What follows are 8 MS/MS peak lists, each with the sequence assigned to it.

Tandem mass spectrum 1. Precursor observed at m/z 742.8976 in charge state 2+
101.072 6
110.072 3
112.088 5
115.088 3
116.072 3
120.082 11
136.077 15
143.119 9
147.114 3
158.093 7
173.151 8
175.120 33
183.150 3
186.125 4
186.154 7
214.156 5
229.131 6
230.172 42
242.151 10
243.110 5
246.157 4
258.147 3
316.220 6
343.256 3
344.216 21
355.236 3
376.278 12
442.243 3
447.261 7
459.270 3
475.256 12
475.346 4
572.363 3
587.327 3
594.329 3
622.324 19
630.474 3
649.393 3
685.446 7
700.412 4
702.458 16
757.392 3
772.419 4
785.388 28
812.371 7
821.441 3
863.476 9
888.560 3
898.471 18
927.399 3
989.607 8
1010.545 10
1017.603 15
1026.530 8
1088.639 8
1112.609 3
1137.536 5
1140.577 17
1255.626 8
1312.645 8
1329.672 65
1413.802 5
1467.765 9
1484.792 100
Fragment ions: 175.120 [y1], 246.157 [y2], 459.270 [y4], 587.327 [y5], 700.412 [y6], 863.476 [y7], 1010.545 [y8], 344.216 [b1], 475.256 [b2], 622.324 [b3], 785.388 [b4], 898.471 [b5], 1026.530 [b6], 1140.577 [b7], 158.093 [y1-NH3], 229.131 [y2-NH3], 442.243 [y4-NH3], 316.220 [a1], 447.261 [a2], 594.329 [a3], 757.392 [a4], 1484.792 [precursor], 101.072 [imm(Q)], 112.088 [imm(R-NH3)], 120.082 [imm(F)], 136.077 [imm(Y)], 230.172 [intact tag]
What it could be:
1) (tmt)-NMFYLQNVAR | 99%

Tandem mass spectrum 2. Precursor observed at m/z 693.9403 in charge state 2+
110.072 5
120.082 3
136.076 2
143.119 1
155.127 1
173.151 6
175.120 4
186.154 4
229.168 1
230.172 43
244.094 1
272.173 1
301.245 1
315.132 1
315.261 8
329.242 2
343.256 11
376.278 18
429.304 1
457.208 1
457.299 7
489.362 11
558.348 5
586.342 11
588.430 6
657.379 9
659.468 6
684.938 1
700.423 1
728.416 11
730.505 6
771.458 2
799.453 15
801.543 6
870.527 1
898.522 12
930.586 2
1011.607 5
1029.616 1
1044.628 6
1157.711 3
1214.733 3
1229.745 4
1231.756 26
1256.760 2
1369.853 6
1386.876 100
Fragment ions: 376.278 [y1], 489.362 [y2], 588.430 [y3], 659.468 [y4], 730.505 [y5], 801.543 [y6], 930.586 [y7], 1044.628 [y8], 343.256 [b1], 457.299 [b2], 586.342 [b3], 657.379 [b4], 728.416 [b5], 799.453 [b6], 898.522 [b7], 1011.607 [b8], 315.261 [a1], 429.304 [a2], 558.348 [a3], 700.423 [a5], 771.458 [a6], 870.527 [a7], 684.938 [precursor-H2O++], 1386.876 [precursor], 244.094 [internal NE], 315.132 [internal NEA], 230.172 [intact tag]
What it could be:
1) (tmt)-LNEAAAVLK(tmt) | 99%

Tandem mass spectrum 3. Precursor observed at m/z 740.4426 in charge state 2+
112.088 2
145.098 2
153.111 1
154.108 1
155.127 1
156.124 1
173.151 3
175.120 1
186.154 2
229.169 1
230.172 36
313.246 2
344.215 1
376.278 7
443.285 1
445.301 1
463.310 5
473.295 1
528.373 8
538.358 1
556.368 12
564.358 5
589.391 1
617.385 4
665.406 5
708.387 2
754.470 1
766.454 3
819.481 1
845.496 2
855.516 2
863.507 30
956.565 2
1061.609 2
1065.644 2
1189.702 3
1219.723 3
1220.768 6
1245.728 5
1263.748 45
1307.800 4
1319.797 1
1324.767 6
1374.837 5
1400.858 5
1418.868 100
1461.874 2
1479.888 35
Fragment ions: 376.278 [y1], 463.310 [y2], 564.358 [y3], 665.406 [y4], 445.301 [y2-H2O], 112.088 [imm(R-NH3)], 230.172 [intact tag]
What it could be:
1) (ac)-MQK(tmt)RTTSK(tmt) | 90%

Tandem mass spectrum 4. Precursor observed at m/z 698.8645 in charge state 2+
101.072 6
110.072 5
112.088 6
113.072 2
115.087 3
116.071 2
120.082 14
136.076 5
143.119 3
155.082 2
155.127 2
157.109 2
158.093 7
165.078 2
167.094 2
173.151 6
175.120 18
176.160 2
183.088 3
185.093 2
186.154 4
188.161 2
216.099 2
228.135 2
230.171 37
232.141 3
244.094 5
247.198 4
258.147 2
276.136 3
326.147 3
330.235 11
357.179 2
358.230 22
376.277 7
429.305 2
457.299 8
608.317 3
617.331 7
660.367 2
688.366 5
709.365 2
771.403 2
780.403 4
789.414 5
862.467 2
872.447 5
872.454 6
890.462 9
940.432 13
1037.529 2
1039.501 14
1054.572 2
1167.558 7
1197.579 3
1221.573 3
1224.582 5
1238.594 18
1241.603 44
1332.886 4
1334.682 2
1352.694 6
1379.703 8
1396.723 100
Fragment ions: 175.120 [y1], 232.141 [y2], 608.317 [y5], 709.365 [y6], 780.403 [y7], 940.432 [y8], 1039.501 [y9], 358.230 [b1], 457.299 [b2], 617.331 [b3], 688.366 [b4], 789.414 [b5], 890.462 [b6], 1037.529 [b7], 157.109 [y1-H2O], 158.093 [y1-NH3], 771.403 [b5-H2O], 872.447 [b6-H2O], 330.235 [a1], 429.305 [a2], 660.367 [a4], 862.467 [a6], 1396.723 [precursor], 101.072 [imm(Q)], 112.088 [imm(R-NH3)], 120.082 [imm(F)], 230.171 [intact tag]
What it could be:
1) (tmt)-QVC(cam)ATTFQGR | 99%

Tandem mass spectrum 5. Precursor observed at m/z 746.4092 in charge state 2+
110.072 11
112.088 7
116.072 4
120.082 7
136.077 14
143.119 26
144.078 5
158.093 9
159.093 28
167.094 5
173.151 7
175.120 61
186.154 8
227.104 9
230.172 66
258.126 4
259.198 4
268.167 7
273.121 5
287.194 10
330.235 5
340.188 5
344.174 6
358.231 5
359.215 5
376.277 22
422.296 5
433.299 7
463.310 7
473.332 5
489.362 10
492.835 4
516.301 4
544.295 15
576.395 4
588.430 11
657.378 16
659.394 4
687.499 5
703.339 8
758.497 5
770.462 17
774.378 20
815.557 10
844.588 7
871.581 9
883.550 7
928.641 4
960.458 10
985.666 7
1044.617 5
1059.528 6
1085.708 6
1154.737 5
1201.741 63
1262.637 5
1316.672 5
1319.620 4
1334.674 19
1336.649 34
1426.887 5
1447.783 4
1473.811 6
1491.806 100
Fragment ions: 175.120 [y1], 287.194 [b1], 358.231 [b2], 544.295 [b4], 657.378 [b5], 770.462 [b6], 883.550 [b7], 158.093 [y1-NH3], 273.121 [y2-NH3], 259.198 [a1], 330.235 [a2], 516.301 [a4], 1491.806 [precursor], 112.088 [imm(R-NH3)], 230.172 [intact tag]
What it could be:
1) (tmt)-GAGEILLTSMDR | 99%

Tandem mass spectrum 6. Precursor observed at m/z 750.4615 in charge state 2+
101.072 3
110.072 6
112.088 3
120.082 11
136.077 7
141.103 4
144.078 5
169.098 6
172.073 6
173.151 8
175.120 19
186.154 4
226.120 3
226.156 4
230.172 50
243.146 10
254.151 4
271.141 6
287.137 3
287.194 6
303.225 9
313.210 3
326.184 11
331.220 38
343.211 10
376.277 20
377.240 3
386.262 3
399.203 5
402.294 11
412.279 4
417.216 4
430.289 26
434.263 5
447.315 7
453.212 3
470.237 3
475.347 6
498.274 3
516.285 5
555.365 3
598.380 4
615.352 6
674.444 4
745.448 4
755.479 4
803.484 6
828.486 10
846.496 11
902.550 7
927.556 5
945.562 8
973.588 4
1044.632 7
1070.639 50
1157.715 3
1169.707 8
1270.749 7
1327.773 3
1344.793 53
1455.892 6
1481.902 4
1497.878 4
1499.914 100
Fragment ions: 175.120 [y1], 343.211 [y3], 555.365 [y5], 755.479 [y7], 902.550 [y8], 973.588 [y9], 1070.639 [y10], 1169.707 [y11], 331.220 [b1], 430.289 [b2], 598.380 [b4], 745.448 [b5], 846.496 [b6], 945.562 [b7], 1044.632 [b8], 1157.715 [b9], 326.184 [y3-NH3], 412.279 [b2-H2O], 828.486 [b6-H2O], 927.556 [b7-H2O], 303.225 [a1], 402.294 [a2], 1499.914 [precursor], 417.216 [internal PAFT], 516.285 [internal PAFTV], 615.352 [internal PAFTVV], 112.088 [imm(R-NH3)], 120.082 [imm(F)], 230.172 [intact tag]
What it could be:
1) (tmt)-TVPAFTVVIPAR | 99%

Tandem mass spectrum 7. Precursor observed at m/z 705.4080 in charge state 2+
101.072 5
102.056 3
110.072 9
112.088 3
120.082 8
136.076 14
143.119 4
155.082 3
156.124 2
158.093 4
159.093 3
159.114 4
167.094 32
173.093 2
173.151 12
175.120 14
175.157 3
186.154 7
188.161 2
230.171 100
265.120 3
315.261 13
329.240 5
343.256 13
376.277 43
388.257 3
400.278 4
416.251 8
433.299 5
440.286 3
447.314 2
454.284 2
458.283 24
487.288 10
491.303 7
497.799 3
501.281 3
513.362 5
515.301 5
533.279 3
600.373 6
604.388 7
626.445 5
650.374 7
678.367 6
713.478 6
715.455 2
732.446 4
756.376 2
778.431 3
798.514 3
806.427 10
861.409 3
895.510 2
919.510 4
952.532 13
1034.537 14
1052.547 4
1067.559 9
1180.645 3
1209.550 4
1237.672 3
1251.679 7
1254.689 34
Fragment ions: 376.277 [y1], 491.303 [y2], 604.388 [y3], 732.446 [y4], 895.510 [y5], 952.532 [y6], 1067.559 [y7], 343.256 [b1], 458.283 [b2], 515.301 [b3], 678.367 [b4], 806.427 [b5], 919.510 [b6], 1034.537 [b7], 315.261 [a1], 650.374 [a4], 778.431 [a5], 101.072 [imm(Q)], 136.076 [imm(Y)], 230.171 [intact tag]
What it could be:
1) (tmt)-IDGYQLDK(tmt) | 99%

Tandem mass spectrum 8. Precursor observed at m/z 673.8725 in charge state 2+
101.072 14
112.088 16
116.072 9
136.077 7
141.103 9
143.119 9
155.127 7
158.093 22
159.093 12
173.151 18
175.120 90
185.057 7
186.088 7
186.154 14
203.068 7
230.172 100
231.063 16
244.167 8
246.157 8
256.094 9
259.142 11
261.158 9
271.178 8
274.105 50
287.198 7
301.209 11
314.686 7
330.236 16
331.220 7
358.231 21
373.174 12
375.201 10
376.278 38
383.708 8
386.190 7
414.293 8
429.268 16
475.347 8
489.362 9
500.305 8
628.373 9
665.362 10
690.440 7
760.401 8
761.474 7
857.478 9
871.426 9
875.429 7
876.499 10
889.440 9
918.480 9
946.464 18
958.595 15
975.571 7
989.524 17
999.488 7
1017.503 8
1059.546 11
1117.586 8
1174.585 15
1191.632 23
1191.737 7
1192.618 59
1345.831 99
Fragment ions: 175.120 [y1], 918.480 [y8], 989.524 [y9], 358.231 [b1], 429.268 [b2], 500.305 [b3], 875.429 [b6], 946.464 [b7], 1059.546 [b8], 158.093 [y1-NH3], 271.178 [y2-NH3], 330.236 [a1], 665.362 [precursor-NH3++], 101.072 [imm(Q)], 112.088 [imm(R-NH3)], 230.172 [intact tag]
What it could be:
1) (tmt)-QAAQC(cam)SALIR | 99%

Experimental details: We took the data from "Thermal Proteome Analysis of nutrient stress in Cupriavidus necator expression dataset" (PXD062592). The sample comes from Cupriavidus necator H16. Enzyme used for proteolysis: trypsin. For these measurements the instrument was Q Exactive. Fragment peaks have been charge-reduced to 1+ wherever their charge could be determined.